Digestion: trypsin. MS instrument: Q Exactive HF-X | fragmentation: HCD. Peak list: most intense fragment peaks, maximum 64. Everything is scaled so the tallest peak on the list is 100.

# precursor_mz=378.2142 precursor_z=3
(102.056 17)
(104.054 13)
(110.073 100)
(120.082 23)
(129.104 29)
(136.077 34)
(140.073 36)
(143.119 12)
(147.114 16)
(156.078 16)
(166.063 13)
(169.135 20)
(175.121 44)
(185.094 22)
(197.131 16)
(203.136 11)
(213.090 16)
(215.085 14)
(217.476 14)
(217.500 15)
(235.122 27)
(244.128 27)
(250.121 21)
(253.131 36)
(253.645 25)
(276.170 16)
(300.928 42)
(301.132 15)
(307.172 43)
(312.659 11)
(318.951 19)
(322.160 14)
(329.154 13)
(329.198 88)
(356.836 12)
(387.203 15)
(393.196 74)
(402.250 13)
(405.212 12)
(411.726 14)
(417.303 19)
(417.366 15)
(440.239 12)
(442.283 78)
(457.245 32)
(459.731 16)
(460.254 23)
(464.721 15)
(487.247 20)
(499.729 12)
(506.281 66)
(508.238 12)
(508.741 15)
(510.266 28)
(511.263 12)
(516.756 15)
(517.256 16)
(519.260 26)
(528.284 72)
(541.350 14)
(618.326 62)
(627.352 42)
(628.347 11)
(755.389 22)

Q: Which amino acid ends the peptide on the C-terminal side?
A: Arginine (R).

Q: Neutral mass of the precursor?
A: It is 1131.621 Da, since (m/z − 1.00728) × 3 gives that value.

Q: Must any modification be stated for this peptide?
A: Yes. Modification(s): oxidation on M9.

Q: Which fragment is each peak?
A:
  175.121 y1 +R
  322.160 y2 +M(+15.99)
  393.196 y3 +A
  506.281 y4 +L
  253.645 y4(2+)
  457.245 b4
  528.284 b5 +A
  627.352 b6 +V
  329.198 y3-CH4SO
  442.283 y4-CH4SO
  541.350 y5-CH4SO
  511.263 b5-NH3
  102.056 Imm-E
  104.054 Imm-M

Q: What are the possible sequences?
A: KAQEAVLAM(+15.99)R
Confidence: 99%